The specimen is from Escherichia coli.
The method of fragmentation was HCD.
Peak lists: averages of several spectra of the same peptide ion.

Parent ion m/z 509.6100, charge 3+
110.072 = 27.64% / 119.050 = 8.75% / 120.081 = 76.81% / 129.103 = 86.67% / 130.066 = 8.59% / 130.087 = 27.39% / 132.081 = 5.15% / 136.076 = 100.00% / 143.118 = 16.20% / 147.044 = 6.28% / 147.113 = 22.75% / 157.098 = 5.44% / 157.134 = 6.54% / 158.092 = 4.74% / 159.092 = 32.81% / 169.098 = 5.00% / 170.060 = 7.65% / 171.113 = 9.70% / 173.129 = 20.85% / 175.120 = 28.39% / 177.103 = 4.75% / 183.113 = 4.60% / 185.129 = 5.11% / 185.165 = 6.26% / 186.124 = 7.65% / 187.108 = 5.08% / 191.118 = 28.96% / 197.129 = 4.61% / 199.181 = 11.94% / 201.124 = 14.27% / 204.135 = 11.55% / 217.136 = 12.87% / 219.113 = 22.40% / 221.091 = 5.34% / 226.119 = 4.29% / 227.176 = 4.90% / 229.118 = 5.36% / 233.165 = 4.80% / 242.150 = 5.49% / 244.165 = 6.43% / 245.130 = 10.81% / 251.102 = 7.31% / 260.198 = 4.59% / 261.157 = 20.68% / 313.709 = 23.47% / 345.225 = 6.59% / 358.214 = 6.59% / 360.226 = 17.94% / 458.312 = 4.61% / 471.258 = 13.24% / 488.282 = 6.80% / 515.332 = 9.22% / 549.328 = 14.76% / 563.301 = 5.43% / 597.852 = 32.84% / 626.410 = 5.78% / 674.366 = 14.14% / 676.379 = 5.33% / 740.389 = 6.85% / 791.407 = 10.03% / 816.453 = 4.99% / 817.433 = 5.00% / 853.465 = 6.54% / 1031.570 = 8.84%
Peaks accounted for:
m/z 136.076: imm. Y
m/z 129.103: y1-H2O
m/z 120.081: imm. F
m/z 159.092: imm. W
m/z 130.087: y1-NH3
m/z 147.113: y1
m/z 261.157: y3
m/z 360.226: y4
m/z 674.366: y6
m/z 471.258: y5-NH3
m/z 217.136: PF-CO internal
m/z 204.135: y2
m/z 245.130: PF internal
m/z 1031.570: y9
m/z 186.124: y2-H2O
m/z 740.389: b6
m/z 488.282: y5
m/z 358.214: PFI internal
m/z 853.465: b7
m/z 157.098: VG internal
m/z 221.091: b2
m/z 187.108: y2-NH3
Possible identities: {"YGFKPFIWQVGGK": 0.99}
PTMs: none; Formula: C77H107N17O16; Calculated mass: 1525.8082 Da; Bonds covered: 9 of 12; Taxon: Escherichia coli